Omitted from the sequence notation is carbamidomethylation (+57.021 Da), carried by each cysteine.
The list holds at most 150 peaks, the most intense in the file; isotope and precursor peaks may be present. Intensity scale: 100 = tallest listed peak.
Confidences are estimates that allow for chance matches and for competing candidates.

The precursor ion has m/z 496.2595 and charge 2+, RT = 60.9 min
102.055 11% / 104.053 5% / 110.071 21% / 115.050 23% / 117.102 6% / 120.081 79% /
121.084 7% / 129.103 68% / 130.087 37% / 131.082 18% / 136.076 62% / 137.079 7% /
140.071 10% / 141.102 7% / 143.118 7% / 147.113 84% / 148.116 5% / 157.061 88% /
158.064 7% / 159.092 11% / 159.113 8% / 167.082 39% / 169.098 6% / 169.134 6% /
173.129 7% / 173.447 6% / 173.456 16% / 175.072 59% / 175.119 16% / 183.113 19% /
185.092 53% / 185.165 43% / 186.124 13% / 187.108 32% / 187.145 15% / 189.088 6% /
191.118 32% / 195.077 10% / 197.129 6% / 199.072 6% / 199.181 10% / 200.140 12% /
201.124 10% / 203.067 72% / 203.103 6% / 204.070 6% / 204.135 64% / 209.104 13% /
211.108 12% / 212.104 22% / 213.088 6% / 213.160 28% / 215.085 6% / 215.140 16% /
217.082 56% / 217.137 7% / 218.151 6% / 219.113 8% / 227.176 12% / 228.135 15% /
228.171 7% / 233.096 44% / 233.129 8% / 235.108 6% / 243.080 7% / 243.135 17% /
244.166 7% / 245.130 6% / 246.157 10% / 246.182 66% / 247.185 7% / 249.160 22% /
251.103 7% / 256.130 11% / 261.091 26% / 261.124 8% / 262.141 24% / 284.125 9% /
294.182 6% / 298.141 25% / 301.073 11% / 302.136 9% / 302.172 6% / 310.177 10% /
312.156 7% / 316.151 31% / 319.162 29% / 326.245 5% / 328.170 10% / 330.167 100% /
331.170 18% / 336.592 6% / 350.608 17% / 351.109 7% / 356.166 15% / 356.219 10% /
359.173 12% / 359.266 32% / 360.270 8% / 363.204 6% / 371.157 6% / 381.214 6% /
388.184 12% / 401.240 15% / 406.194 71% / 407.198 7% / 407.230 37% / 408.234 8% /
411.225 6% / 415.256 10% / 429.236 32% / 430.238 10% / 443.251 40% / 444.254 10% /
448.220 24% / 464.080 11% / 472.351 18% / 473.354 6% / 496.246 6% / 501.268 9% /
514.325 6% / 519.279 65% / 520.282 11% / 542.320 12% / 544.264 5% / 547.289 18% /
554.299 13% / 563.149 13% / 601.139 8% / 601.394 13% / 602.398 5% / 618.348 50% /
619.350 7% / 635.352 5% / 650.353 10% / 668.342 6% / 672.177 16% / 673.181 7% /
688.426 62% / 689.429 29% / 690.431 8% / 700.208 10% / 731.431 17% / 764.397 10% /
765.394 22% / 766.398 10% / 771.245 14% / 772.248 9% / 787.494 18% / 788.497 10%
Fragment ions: 147.113 is y1 +K, 204.135 is y2 +G, 319.162 is y3 +N(deam), 406.194 is y4 +S, 519.279 is y5 +L, 618.348 is y6 +V, 731.431 is y7 +I, 261.091 is b2 +EM, 129.103 is y1-H2O, 130.087 is y1-NH3, 186.124 is y2-H2O, 187.108 is y2-NH3, 302.136 is y3-NH3, 388.184 is y4-H2O, 501.268 is y5-H2O, 243.080 is b2-H2O, 356.166 is b3-H2O, 102.055 is a1, 233.096 is a2, 298.141 is internal LSN(deam)-H2O, 316.151 is internal LSN(deam), 326.245 is internal IVL, 104.053 is immonium M, 148.116 is y1 13C, 407.198 is y4 13C, 520.282 is y5 13C, 619.350 is y6 13C
First choice: EMIVLSN(deam)GK (0.99)
Modified residues: deamidation on N7; Elemental formula: C42H74N10O15S; Monoisotopic mass: 990.5056 Da; Error: -1.1 ppm; Intensity explained: 27%; Backbone bonds with an ion: 7 of 8; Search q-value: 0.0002

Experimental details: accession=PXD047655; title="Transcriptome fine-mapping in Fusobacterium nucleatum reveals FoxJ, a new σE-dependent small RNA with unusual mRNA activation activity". Sample source (organism): Fusobacterium nucleatum subsp. nucleatum ATCC 23726. The sample: strain: ATCC 23726; material: cells; genome: NZ_CP028109.1. Protein digestion was performed with trypsin. Which instrument and fragmentation? Orbitrap Fusion and HCD.